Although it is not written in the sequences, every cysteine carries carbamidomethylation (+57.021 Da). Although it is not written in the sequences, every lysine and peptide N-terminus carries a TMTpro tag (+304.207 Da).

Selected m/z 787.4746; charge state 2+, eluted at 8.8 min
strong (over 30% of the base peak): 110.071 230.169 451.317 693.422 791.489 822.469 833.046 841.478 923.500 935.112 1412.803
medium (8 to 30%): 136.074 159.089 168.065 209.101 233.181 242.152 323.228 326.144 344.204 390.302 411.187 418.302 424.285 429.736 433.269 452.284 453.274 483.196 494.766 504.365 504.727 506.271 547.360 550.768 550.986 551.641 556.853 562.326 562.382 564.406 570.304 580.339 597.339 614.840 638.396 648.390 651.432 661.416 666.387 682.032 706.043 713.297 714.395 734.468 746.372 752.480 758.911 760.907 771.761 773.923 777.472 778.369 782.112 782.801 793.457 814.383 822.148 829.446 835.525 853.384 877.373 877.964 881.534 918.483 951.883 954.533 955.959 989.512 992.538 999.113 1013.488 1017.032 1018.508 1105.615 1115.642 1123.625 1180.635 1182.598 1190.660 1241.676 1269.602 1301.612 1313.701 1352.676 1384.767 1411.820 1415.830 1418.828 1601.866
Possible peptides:
#1 FQLETSLK - 0.99
Modifications: only the fixed ones
Molecular formula: C60[13C]14H122N12[15N]4O20
Calculated mass: 1572.9372 Da
Precursor mass error: -1.6 ppm
Intensity explained: 21%
Observed mass: 1572.935 Da
Order not fixed by the main ion series: none
Peak assignments: 424.285 = a1, 451.317 = y1, 452.284 = b1, 562.326 = b2-H2O, 564.406 = y2, 580.339 = b2, 651.432 = y3, 693.422 = b3, 734.468 = y4-H2O, 752.480 = y4, 822.469 = b4, 923.500 = b5, 992.538 = b6-H2O, 1105.615 = b7-H2O, 1123.625 = b7

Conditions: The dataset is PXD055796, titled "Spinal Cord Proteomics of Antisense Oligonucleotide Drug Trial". Source organism: Homo sapiens. The sample: run type: fraction series; material: spinal cord tissue; extract: high-pH reversed-phase peptide fraction; fraction: 23. Protein cleavage by trypsin. The fragmentation method was HCD, and the measurements were made on Orbitrap Astral.